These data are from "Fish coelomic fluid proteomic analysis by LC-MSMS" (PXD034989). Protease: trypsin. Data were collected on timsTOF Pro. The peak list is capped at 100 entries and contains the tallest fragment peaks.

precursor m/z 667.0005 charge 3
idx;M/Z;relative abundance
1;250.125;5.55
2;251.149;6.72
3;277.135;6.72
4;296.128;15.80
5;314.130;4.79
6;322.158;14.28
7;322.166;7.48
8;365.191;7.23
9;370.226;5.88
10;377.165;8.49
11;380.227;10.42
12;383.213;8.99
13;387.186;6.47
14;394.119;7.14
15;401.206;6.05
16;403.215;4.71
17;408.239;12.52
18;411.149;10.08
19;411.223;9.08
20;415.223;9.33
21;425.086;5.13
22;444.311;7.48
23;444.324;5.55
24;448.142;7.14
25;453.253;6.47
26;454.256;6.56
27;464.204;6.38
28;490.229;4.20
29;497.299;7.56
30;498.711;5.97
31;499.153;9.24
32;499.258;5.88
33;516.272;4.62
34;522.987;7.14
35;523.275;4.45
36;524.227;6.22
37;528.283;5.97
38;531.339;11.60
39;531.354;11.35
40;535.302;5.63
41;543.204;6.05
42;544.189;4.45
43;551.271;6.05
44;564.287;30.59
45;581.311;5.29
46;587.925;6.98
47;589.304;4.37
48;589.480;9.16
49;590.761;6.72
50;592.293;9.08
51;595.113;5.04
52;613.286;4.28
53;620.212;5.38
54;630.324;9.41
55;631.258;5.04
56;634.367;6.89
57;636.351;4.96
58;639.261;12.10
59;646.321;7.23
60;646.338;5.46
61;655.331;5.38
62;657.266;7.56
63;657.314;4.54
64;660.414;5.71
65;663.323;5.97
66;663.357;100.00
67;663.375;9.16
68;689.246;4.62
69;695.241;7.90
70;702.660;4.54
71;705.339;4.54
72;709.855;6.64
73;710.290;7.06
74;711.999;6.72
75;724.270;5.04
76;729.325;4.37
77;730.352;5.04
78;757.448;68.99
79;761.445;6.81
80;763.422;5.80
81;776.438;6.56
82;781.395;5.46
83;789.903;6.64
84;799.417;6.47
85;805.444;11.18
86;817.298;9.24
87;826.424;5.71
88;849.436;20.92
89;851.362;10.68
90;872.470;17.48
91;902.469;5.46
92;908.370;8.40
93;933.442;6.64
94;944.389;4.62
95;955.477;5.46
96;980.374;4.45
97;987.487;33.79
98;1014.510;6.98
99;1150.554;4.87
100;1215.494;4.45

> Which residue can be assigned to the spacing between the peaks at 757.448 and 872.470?
For a gap of 115.022, the match is aspartate (D), with residue mass 115.027.

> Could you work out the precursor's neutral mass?
With 1.00728 as the proton mass, (m/z − 1.00728) × 3 = 1997.980 Da.

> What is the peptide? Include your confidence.
GQIHQVWYDDPESIALK
Match confidence: firm

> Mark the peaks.
* 663.36 = b(6)
* 757.45 = y(7)
* 987.49 = y(9)
* 564.29 = b(5)
* 849.44 = b(7)
* 872.47 = y(8)
* 531.35 = y(5)
* 365.19 = int. HQV
* 709.86 = y(12)-NH3(2+)
* 551.27 = int. HQVW
* 370.23 = y(7)-H2O(2+)
* 444.32 = y(4)
* 646.34 = b(6)-NH3
* 1150.55 = y(10)

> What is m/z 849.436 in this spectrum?
That peak, m/z 849.436, is b(7): the first 7 residues (GQIHQVW), charge 1+.

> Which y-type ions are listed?
y4, y5, y7, y8, y9 and y10.